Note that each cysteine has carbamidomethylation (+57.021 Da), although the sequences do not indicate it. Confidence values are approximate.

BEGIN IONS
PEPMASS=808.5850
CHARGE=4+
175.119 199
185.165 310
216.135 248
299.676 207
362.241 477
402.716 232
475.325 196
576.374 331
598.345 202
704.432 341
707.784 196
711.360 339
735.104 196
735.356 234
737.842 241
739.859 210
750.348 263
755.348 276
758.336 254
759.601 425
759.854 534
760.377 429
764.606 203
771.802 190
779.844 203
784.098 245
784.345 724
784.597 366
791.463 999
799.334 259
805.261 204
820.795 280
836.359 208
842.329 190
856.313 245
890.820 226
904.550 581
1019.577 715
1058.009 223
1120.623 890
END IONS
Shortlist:
- RGLRDS(ph)HS(ph)S(ph)EEDEASSQTDLSQTISKK (probable, 95%)
Formula: C119H202N39O60P3 | Mass error: -1.8 ppm | Explained intensity: 56% | Backbone bonds with an ion: 10 of 26 | Observed mass: 3230.311 Da | Stretches of unproven order: R1-D5, S6-D12, E13-Q17, S25-K27
Fragment ions:
y7	791.463
y10	1120.623
parent-H3PO4++++ isotope	784.345
y9	1019.577
y8	904.550
y3	362.241
parent-H3PO4++++ 2nd isotope	784.597
y6	704.432
y5	576.374
b13-H3PO4++	820.795
internal SK	216.135
b14-H3PO4++	856.313
parent-H3PO4++++	784.098
b7-H3PO4++	402.716
b5++	299.676
b12++	805.261
b5	598.345
y4	475.325

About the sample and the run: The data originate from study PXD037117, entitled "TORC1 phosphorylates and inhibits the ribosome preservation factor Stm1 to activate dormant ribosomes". The study's record names Saccharomyces cerevisiae and Homo sapiens. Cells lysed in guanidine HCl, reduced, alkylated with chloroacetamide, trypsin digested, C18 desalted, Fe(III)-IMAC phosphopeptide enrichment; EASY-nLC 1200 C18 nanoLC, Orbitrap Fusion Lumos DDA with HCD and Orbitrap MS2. Sample details: extract: phosphopeptides (Fe(III)-IMAC enrichment). Mass spectrometer: Orbitrap Fusion Lumos.